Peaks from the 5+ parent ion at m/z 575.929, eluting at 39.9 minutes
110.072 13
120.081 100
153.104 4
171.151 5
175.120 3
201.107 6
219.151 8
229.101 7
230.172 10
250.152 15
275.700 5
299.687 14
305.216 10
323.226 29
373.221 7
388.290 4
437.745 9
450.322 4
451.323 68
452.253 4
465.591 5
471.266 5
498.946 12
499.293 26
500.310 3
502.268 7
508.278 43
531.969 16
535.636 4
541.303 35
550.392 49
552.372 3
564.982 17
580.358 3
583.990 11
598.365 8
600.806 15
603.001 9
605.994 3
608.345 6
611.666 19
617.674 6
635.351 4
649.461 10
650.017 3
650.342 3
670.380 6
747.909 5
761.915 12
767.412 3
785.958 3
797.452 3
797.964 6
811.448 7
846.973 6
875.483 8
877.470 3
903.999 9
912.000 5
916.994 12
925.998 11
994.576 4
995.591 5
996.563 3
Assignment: (+304.21)-HGVK(+304.21)IC(+57.02)DVYNSVMDVVK(+304.21), fairly high
Modifications: a TMTpro tag on the N-terminus, a TMTpro tag on K4, carbamidomethylation on C6 and a TMTpro tag on K17
Share of listed intensity explained: 29%
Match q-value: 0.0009
Measured neutral mass: 2874.609 Da
Ion assignments: 451.323: y1; 550.392: y2; 499.293: b2; 250.152: b2^2; 299.687: b3^2; 110.072: immonium H; 649.461: y3; 305.216: intact tag; 598.365: b3; 275.700: y2^2; 580.358: b3-18

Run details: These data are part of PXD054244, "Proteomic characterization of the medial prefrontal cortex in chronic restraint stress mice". Biological source: Mus musculus. Sample conditions: material: medial prefrontal cortex. The proteins were cleaved with trypsin. Measurements were performed with Orbitrap Fusion Lumos as the instrument.